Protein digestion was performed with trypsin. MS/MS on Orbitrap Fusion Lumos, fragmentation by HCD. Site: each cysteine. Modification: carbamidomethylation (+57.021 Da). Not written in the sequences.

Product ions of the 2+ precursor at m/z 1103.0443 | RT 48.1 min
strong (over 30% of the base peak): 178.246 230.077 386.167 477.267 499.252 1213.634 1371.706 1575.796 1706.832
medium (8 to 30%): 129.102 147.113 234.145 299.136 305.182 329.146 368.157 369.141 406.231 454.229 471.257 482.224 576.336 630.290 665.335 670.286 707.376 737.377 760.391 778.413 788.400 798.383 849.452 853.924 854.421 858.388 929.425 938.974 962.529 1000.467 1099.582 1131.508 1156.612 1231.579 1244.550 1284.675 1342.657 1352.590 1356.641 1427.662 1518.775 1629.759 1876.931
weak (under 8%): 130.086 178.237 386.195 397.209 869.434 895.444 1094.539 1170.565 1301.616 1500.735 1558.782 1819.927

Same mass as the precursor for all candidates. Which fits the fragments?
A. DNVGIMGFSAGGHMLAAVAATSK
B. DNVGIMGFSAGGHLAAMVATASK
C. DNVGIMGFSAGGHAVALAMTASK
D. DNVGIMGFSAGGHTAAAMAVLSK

The peptide is DNVGIMGFSAGGHLAAMVATASK (B). For the b and y ions, the match counts are 25 for A, 30 for B, 23 for C and 21 for D.

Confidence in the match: 0.99
Ions assigned:
129.102	y1-H2O
130.086	y1-NH3
147.113	y1
230.077	b2
234.145	y2
305.182	y3
329.146	b3
368.157	b4-H2O
369.141	b4-NH3
386.167	b4
406.231	y4
471.257	a5
477.267	y5
482.224	b5-NH3
499.252	b5
576.336	y6
630.290	b6
670.286	b7-NH3
707.376	y7
778.413	y8
788.400	y17^2
849.452	y9
853.924	y18^2
854.421	y18^2 isotope
938.974	y20^2
962.529	y10
1094.539	parent-NH3^2
1156.612	y12
1213.634	y13
1284.675	y14
1356.641	b14
1371.706	y15
1427.662	b15
1518.775	y16
1558.782	y17-NH3
1575.796	y17
1629.759	b17
1706.832	y18
1819.927	y19
1876.931	y20